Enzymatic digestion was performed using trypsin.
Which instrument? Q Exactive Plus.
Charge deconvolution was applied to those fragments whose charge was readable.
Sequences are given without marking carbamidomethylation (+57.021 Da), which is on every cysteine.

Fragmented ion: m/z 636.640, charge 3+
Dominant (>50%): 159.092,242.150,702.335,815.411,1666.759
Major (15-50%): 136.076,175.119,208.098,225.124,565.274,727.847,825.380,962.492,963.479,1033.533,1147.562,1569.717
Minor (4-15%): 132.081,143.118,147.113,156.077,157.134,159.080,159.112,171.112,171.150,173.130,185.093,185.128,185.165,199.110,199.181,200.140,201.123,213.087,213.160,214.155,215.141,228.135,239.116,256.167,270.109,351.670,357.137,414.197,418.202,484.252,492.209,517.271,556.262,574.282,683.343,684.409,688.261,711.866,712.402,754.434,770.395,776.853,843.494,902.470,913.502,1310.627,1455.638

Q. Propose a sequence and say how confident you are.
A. LQPDGSYNAFIHFNER, 99%

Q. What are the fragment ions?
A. 136.076 (immonium Y); 175.119 (y1); 185.093 (PD-CO internal); 213.087 (PD internal); 214.155 (a2); 225.124 (b2-NH3); 242.150 (b2); 270.109 (PDG internal); 351.670 (y5++); 418.202 (y3); 517.271 (y8++); 556.262 (y14+++); 565.274 (y4); 574.282 (y9++); 702.335 (y5); 727.847 (y12++); 776.853 (y13-NH3++); 815.411 (y6); 825.380 (y14-NH3++); 962.492 (y7); 1033.533 (y8); 1147.562 (y9); 1310.627 (y10); 1569.717 (y13); 1666.759 (y14)